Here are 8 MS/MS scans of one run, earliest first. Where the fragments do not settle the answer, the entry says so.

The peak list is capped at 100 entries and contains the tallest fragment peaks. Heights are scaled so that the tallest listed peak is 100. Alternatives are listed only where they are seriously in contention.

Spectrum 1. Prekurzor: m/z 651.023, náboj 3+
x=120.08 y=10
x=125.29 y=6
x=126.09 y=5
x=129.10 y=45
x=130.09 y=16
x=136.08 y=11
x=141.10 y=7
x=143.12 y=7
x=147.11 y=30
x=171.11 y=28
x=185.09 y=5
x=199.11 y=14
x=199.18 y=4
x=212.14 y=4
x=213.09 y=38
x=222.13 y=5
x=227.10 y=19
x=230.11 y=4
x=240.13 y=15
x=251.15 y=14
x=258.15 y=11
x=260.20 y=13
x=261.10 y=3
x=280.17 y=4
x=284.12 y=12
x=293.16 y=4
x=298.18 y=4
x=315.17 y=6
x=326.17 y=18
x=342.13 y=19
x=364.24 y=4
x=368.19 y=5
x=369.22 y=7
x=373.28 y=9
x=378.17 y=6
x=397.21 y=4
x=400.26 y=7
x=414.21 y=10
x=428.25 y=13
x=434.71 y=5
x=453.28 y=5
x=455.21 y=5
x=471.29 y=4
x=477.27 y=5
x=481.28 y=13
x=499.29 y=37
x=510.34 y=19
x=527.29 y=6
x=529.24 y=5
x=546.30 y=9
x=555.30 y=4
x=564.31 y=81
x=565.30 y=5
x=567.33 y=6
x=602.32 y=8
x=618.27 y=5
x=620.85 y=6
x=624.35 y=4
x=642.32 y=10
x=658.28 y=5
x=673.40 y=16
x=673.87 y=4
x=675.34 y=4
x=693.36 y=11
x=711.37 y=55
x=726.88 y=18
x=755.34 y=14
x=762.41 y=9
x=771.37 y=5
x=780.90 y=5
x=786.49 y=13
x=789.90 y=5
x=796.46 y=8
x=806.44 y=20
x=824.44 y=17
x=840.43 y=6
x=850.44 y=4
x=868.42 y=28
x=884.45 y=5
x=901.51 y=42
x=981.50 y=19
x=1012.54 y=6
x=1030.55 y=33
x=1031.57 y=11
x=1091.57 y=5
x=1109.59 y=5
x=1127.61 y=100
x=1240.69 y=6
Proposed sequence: [+42.0106]-SKGLAPDLPEDLYHLIK (90%)
PTMs: acetylation on the N-terminus
Matched intensity: 78%
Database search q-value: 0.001
Matched peaks: 129.10 [y1-H2O], 130.09 [y1-NH3], 136.08 [immonium Y], 143.12 [GL-CO internal], 147.11 [y1], 171.11 [GL internal], 185.09 [PD-CO internal], 199.11 [PE-CO internal], 213.09 [PD internal], 227.10 [PE internal], 240.13 [b2-H2O], 251.15 [HL internal], 258.15 [b2], 260.20 [y2], 284.12 [APD internal], 315.17 [b3], 326.17 [PDL internal], 342.13 [PED internal], 364.24 [HLI internal], 373.28 [y3], 397.21 [LAPD internal], 400.26 [a4], 414.21 [LYH internal], 428.25 [b4], 455.21 [DLPE internal], 471.29 [a5], 481.28 [b5-H2O], 499.29 [b5], 510.34 [y4], 529.24 [DLYH internal], 555.30 [y9-H2O 2+], 564.31 [y9 2+], 618.27 [PEDLY internal], 620.85 [y10 2+], 673.40 [y5], 693.36 [b7-H2O], 711.37 [b7], 726.88 [y12 2+], 762.41 [y13 2+], 786.49 [y6], 789.90 [b14 2+], 796.46 [a8], 806.44 [b8-H2O], 824.44 [b8], 901.51 [y7], 1012.54 [y8-H2O], 1030.55 [y8], 1109.59 [y9-H2O], 1127.61 [y9], 1240.69 [y10]

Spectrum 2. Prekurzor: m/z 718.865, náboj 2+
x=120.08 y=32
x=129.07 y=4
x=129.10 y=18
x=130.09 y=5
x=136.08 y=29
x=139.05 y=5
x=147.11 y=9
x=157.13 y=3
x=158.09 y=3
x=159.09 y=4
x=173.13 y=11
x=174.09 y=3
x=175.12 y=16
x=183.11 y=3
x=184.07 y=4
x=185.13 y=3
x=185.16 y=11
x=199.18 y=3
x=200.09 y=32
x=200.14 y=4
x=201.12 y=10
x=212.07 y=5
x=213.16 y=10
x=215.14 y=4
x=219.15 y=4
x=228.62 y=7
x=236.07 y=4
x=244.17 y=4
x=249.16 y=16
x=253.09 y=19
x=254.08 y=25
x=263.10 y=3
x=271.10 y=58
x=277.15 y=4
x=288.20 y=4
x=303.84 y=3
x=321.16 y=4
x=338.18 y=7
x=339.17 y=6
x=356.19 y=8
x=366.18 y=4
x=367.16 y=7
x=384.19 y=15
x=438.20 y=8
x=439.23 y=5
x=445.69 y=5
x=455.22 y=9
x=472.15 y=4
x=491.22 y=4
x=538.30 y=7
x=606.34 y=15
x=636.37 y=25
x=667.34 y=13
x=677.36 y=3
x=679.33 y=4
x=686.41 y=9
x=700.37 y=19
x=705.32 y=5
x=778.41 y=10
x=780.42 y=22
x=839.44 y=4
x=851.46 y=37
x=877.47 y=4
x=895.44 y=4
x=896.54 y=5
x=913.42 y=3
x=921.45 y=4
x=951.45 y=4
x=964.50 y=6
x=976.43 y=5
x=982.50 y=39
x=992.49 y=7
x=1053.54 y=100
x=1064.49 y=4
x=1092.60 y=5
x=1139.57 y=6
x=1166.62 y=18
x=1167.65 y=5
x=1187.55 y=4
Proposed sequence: [+42.0106]-NNIAMALEVTYR (45%)
Matched peaks: 129.07 [a1], 136.08 [immonium Y], 157.13 [IA-CO internal], 158.09 [y1-NH3], 173.13 [VT-CO internal], 175.12 [y1], 185.13 [IA internal], 201.12 [VT internal], 253.09 [b2-H2O], 254.08 [b2-NH3], 271.10 [b2], 321.16 [y2-NH3], 338.18 [y2], 356.19 [a3], 366.18 [b3-H2O], 367.16 [b3-NH3], 384.19 [b3], 438.20 [b4-NH3], 439.23 [y3], 455.22 [b4], 538.30 [y4], 667.34 [y5], 780.42 [y6], 851.46 [y7], 964.50 [y8-H2O], 982.50 [y8], 1053.54 [y9], 1166.62 [y10]

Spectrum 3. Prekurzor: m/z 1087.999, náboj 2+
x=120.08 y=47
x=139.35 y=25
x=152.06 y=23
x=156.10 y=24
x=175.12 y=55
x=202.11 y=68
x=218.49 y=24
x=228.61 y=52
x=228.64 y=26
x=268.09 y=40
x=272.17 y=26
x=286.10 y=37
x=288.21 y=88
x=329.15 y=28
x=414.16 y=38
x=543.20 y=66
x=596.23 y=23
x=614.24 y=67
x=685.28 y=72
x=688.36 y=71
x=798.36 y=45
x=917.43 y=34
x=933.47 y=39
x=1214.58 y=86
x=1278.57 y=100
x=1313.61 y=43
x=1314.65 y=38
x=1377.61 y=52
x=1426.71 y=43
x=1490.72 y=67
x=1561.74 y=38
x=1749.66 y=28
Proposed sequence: [+42.0106]-DQQEAALVDM[+15.9949]VNDGVEDLR (90%)
PTMs: acetylation on the N-terminus and oxidation on M10
Matched intensity: 64%
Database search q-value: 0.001
Matched peaks: 175.12 [y1], 268.09 [b2-H2O], 286.10 [b2], 288.21 [y2], 329.15 [QEA internal], 414.16 [b3], 543.20 [b4], 596.23 [b5-H2O], 614.24 [b5], 685.28 [b6], 688.36 [y6], 798.36 [b7], 917.43 [y8], 1278.57 [y11], 1377.61 [y12], 1426.71 [y13-CH4SO], 1490.72 [y13], 1561.74 [y14]

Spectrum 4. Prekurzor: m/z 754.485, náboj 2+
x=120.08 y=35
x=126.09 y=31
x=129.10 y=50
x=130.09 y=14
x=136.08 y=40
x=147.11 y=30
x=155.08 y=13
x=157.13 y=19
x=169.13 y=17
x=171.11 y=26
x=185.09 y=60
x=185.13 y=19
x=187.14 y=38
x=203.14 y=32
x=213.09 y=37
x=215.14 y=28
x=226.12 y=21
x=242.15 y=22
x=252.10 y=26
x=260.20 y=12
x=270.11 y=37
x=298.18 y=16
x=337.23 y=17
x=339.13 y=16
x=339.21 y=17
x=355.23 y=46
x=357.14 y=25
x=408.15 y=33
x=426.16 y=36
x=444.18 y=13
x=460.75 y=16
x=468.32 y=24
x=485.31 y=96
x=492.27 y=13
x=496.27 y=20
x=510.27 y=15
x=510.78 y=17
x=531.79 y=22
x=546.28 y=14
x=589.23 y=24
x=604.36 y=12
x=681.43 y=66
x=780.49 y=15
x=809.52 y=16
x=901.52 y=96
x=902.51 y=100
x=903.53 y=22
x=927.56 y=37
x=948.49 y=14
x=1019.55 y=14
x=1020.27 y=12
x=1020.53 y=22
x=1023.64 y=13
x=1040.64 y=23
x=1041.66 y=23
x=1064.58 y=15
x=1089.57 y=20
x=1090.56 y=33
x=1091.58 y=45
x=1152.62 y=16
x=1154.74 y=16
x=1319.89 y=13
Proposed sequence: K[+42.0106]AIIIFVPVPQLK (75%); else [+42.0106]-KAIIIFVPVPQLK (15%)
These differ only in where the modification sits.
Matched peaks (top candidate): 120.08 [immonium F], 126.09 [immonium K(ac)-NH3], 129.10 [y1-H2O], 130.09 [y1-NH3], 147.11 [y1], 242.15 [b2], 260.20 [y2], 337.23 [b3-H2O], 339.21 [PQL internal], 355.23 [b3], 468.32 [b4], 485.31 [y4], 681.43 [y6], 780.49 [y7], 809.52 [b7-H2O], 927.56 [y8], 1023.64 [b9], 1040.64 [y9]

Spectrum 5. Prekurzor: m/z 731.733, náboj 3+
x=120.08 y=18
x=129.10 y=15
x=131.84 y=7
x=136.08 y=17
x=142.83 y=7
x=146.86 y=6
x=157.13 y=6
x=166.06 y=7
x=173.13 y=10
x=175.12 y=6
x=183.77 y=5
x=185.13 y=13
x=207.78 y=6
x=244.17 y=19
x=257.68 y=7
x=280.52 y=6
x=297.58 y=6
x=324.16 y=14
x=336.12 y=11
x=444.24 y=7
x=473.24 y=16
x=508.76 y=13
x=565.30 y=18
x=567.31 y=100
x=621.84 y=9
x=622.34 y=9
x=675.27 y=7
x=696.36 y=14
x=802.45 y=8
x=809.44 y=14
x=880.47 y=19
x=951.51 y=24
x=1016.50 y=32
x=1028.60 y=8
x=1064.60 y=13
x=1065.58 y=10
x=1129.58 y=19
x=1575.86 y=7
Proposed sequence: unknown

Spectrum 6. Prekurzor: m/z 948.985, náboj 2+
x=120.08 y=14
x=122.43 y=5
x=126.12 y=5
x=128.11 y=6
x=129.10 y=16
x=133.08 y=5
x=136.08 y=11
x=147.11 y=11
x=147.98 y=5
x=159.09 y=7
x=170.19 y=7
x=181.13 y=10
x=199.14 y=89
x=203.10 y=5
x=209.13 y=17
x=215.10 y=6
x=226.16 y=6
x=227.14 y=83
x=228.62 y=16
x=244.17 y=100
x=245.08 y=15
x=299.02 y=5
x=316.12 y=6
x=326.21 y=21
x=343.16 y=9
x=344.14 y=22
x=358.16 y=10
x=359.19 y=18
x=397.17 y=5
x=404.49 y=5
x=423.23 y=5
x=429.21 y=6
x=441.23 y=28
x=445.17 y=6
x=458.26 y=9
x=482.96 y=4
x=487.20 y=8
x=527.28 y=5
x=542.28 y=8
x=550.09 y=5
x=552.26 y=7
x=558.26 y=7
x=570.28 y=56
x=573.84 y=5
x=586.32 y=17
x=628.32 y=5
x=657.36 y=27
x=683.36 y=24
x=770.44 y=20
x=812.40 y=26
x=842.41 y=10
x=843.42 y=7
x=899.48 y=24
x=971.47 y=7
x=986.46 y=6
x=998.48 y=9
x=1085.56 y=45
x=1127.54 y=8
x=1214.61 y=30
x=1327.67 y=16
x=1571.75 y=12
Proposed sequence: [+42.0106]-ALVDELEWEIAQVDPK (85%)
PTMs: acetylation on the N-terminus
Matched intensity: 83%
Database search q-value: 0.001
Matched peaks: 129.10 [y1-H2O], 147.11 [y1], 159.09 [immonium W], 199.14 [a2], 209.13 [b2-H2O], 215.10 [VD internal], 226.16 [y2-H2O], 227.14 [b2], 244.17 [y2], 245.08 [DE internal], 326.21 [b3], 343.16 [QVD internal], 344.14 [VDE internal], 358.16 [DEL internal], 359.19 [y3], 423.23 [b4-H2O], 429.21 [LEW internal], 441.23 [b4], 445.17 [EWE internal], 458.26 [y4], 487.20 [DELE internal], 542.28 [a5], 552.26 [b5-H2O], 570.28 [b5], 586.32 [y5], 657.36 [y6], 683.36 [b6], 770.44 [y7], 812.40 [b7], 899.48 [y8], 998.48 [b8], 1085.56 [y9], 1127.54 [b9], 1214.61 [y10], 1327.67 [y11], 1571.75 [y13]

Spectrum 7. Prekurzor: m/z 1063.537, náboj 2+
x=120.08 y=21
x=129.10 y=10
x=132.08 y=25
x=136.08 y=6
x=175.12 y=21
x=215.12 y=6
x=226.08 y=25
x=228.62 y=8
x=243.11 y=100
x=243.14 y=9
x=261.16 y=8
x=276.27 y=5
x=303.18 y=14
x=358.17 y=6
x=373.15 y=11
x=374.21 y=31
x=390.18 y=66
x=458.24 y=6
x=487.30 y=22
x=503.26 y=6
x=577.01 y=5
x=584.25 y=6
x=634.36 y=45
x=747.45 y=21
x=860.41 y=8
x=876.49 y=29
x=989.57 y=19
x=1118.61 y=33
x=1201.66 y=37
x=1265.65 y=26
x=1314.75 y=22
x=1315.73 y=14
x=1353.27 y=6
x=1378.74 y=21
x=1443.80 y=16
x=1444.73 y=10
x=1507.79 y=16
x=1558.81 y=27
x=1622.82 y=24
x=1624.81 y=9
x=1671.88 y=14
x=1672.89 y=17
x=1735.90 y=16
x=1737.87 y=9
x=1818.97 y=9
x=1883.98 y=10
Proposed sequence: NQFLDELM[+15.9949]ELEIFLAQR via the M+1 peak (99%)
PTMs: oxidation on M8
Matched intensity: 77%
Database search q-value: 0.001
Matched peaks: 120.08 [immonium F], 175.12 [y1], 215.12 [a2], 226.08 [b2-NH3], 243.11 [b2], 261.16 [FL internal], 303.18 [y2], 373.15 [b3-NH3], 374.21 [y3], 390.18 [b3], 487.30 [y4], 503.26 [b4], 634.36 [y5], 747.45 [y6], 860.41 [b7], 876.49 [y7], 989.57 [y8], 1118.61 [y9], 1201.66 [y10-CH4SO], 1265.65 [y10], 1314.75 [y11-CH4SO], 1378.74 [y11], 1507.79 [y12], 1558.81 [y13-CH4SO], 1622.82 [y13], 1735.90 [y14]

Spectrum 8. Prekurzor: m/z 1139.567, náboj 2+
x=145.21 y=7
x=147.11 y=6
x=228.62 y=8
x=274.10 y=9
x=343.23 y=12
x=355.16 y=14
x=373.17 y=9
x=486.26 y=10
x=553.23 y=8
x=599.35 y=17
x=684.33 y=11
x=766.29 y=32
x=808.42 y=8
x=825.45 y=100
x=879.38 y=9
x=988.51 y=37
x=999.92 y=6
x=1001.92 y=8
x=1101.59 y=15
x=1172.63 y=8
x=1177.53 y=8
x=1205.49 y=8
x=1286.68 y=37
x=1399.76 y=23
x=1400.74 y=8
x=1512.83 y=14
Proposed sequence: DGTVLC[+47.9847]ELINALYPEGQAPVK (85%)
PTMs: trioxidation on C6
Matched intensity: 85%
Matched peaks: 147.11 [y1], 274.10 [b3], 343.23 [y3], 355.16 [b4-H2O], 373.17 [b4], 486.26 [b5], 599.35 [y6], 766.29 [b7], 808.42 [y8-NH3], 825.45 [y8], 879.38 [b8], 988.51 [y9], 1101.59 [y10], 1172.63 [y11], 1177.53 [b11], 1286.68 [y12], 1399.76 [y13], 1512.83 [y14]

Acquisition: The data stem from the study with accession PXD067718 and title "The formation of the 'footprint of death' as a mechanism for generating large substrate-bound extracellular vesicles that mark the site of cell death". The sample comes from Homo sapiens. The sample: strain: A431; treatment: BH3-mimetic cocktail (ABT-737 plus S63845); dose: 2.5 µM ABT-737, 0.5 µM S63845. The proteins were cleaved with trypsin. Acquisition: HCD on Orbitrap Eclipse.